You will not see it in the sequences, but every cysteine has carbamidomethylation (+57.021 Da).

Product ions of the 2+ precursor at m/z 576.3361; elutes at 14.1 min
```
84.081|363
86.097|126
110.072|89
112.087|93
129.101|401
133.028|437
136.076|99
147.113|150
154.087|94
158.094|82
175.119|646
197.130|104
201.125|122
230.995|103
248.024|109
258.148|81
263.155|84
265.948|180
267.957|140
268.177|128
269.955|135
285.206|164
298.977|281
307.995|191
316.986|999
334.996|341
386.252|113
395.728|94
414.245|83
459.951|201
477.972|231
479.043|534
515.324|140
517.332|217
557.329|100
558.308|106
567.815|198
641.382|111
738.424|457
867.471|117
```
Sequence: KREPPAQAVR
Confidence: very likely
Formula: C49H86N18O14
Share of listed intensity explained: 30%
Bond coverage: 4 of 9
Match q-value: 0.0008
Protein: Striated muscle-specific serine/threonine-protein kinase (Speg, Q62407)
Measured neutral mass: 1150.658 Da
Order taken from the database: K1-R2, P5-V9
Ions assigned: y1 (175.119); y6 (641.382); y7 (738.424); y8 (867.471); b2 (285.206); b3 (414.245); y1-NH3 (158.094); b2-NH3 (268.177); a3 (386.252); p-NH3 2+ (567.815); imm K-NH3 (84.081); imm R-NH3 (112.087)

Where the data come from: In terms of species, the sample is from Mus musculus. Sample conditions: material: cerebral cortex; genotype: 14-3-3θ S232A knock-in; sex: male; time: 3 months of age; extract: anti-14-3-3θ immunoprecipitation. Digestion of the proteins employed trypsin. For these measurements the instrument was LTQ Orbitrap Velos and fragmentation was done by HCD.